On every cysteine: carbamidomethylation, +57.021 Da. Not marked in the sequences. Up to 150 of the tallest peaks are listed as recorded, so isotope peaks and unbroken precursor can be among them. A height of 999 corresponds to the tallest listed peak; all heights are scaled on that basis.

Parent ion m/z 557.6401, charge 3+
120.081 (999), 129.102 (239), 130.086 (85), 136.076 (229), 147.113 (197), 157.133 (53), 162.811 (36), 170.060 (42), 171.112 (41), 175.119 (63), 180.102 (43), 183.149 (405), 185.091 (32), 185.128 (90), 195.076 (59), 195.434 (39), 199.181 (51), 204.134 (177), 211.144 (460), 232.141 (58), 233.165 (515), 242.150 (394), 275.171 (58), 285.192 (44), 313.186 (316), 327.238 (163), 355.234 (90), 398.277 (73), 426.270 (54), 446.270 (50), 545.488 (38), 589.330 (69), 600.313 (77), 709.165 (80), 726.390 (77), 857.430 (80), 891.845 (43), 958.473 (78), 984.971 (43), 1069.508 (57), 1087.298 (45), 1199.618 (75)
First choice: LFPLIQTMHSNLAGK via the M+1 peak
Chance of being right: 0.90
Competing matches: none
PTMs: none
Formula: C76H124N20O20S
Monoisotopic mass: 1668.9021 Da
Order not shown by the fragments: L1-L4, I5-Q6, S10-L12
Assigned peaks: y1 +K (147.11); y2 +G (204.13); y3 +A (275.17); y6 +SNL (589.33); y7 +H (726.39); y8 +M (857.43); y9 +T (958.47); y11 +IQ (1199.62); y11++ (600.31); y1-H2O (129.10); y1-NH3 (130.09); y10-NH3 (1069.51); a2 (233.17); int. LA-CO (157.13); int. PL-CO (183.15); int. LA (185.13); int. PL (211.14); int. IQ (242.15); int. LIQ (355.23); immonium F (120.08)

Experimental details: The sample is from Homo sapiens. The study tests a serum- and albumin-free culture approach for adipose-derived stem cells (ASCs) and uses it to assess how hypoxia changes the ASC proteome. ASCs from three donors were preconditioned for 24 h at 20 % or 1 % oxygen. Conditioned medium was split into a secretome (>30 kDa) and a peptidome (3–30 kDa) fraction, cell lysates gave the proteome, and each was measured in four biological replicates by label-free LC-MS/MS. Recorded for this sample: strain: primary adipose-derived stem cells; medium: StemPro E8 serum- and albumin-free medium; time: 24 h preconditioning; method: nanoUPLC C18 reversed phase, Q Exactive Plus, positive mode, label-free. Protease used: trypsin. Precursor fragmentation: HCD.